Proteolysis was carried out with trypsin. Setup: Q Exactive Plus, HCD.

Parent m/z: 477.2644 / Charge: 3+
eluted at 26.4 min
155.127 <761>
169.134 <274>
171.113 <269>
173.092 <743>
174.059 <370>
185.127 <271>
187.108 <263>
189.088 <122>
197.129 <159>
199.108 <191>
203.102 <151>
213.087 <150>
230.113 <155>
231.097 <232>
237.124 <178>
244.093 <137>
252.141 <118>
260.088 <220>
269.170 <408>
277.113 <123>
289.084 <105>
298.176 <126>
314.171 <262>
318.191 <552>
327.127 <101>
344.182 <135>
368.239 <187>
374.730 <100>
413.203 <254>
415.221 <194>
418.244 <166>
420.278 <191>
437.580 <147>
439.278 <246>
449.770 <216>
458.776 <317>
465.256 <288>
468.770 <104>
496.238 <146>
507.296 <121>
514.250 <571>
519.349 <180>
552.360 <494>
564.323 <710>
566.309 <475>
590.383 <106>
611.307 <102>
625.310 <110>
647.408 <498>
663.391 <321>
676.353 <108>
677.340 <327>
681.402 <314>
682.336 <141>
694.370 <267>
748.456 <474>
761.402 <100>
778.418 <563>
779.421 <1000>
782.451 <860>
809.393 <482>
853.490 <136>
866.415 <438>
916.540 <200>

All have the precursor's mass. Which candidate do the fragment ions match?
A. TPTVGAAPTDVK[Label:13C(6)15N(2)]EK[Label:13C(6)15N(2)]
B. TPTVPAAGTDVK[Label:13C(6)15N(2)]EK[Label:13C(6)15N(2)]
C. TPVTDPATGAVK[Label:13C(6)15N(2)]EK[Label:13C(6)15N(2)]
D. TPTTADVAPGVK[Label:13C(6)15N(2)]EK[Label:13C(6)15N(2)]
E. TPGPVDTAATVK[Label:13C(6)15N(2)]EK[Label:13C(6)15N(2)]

Candidate C, TPVTDPATGAVK[Label:13C(6)15N(2)]EK[Label:13C(6)15N(2)]. b and y ions that find a matching peak: 4 for A, 4 for B, 14 for C, 4 for D and 4 for E.

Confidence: fairly high, 90%
Matched peaks: y1 155.13; y3 420.28; y4 519.35; y5 590.38; y6 647.41; y7 748.46; y7^2 374.73; y9 916.54; y9^2 458.78; b2 199.11; b3 298.18; b5 514.25; b6 611.31; b7 682.34; y9-H2O^2 449.77; b5-H2O 496.24; a2 171.11; int. ATG 230.11; int. PVTD 413.20